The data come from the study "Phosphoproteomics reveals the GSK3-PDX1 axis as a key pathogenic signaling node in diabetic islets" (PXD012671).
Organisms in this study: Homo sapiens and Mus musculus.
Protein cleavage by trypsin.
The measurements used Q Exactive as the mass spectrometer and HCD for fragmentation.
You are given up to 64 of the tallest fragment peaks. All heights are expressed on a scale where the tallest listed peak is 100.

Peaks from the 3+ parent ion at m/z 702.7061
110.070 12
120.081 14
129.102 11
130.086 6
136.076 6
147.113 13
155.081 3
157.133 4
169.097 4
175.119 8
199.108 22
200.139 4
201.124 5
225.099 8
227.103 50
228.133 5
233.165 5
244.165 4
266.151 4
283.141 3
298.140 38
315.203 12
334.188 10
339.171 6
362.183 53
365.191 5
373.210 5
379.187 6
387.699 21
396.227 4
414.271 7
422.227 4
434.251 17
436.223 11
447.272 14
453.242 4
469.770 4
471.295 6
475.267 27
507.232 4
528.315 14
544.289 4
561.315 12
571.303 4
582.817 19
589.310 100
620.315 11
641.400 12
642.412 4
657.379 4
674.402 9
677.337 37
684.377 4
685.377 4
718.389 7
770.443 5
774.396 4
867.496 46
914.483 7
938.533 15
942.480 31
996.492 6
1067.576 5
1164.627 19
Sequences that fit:
* SHPQGLGPPAPEAPELGGPGLK [confident, 99%]
Modified residues: none; Chemical formula: C94H148N26O29; Intensity explained: 59%; Bonds covered: 16 of 21; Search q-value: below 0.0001; Source protein: Dual oxidase 2 (DUOX2, Q9NRD8)
Fragment assignments:
H immonium 110.070
y(1)-H2O 129.102
y(1)-NH3 130.086
y(1) 147.113
GP internal 155.081
PA internal 169.097
PE-CO internal 199.108
b(2) 225.099
PE internal 227.103
GLG internal 228.133
PPA internal 266.151
PQG internal 283.141
APE internal 298.140
b(7)++ 339.171
b(8)-NH3++ 379.187
b(8)++ 387.699
PQGL internal 396.227
y(4) 414.271
y(9)++ 434.251
b(9)++ 436.223
y(10)++ 469.770
y(5) 471.295
b(5) 507.232
y(6) 528.315
y(12)++ 582.817
b(6) 620.315
y(7) 641.400
b(7) 677.337
y(8) 770.443
b(8) 774.396
y(9) 867.496
a(10) 914.483
y(10) 938.533
b(10) 942.480
y(11) 1067.576
y(12) 1164.627